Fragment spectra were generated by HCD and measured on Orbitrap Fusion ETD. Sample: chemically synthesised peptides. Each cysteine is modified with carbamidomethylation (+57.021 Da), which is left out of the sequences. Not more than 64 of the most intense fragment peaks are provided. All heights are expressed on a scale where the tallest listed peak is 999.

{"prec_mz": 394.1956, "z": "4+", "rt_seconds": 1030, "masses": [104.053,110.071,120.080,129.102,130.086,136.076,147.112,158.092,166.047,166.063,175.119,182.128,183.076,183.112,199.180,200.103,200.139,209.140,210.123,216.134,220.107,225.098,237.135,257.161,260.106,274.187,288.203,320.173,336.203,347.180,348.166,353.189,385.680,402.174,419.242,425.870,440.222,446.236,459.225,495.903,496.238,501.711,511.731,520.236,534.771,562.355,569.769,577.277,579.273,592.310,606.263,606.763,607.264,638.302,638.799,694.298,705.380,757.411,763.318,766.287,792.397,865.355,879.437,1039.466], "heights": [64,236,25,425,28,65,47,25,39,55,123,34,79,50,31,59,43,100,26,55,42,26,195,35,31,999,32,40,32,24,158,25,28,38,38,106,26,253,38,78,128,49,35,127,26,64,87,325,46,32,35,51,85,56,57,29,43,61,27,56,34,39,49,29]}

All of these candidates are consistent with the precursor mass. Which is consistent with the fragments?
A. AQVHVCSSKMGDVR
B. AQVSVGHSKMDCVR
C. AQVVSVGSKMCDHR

Candidate A. Matched b and y fragment ions: 15 for A, 5 for B and 4 for C.

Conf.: near certain
Fragment annotation: 104.05: imm M, 110.07: imm H, 158.09: y1-NH3, 175.12: y1, 183.08: b2-NH3, 200.10: b2, 209.14: VH-CO internal, 216.13: SK internal, 237.14: VH internal, 257.16: y2-NH3, 260.11: VC internal, 274.19: y2, 336.20: VHV internal, 347.18: SKM internal, 348.17: b6²⁺, 353.19: y6²⁺, 425.87: y11³⁺, 440.22: y8²⁺, 446.24: y4, 496.24: VHVC internal, 520.24: y9²⁺, 569.77: y10²⁺, 577.28: y5, 638.30: y11²⁺, 638.80: y11²⁺+i, 792.40: y7, 879.44: y8, 1039.47: y9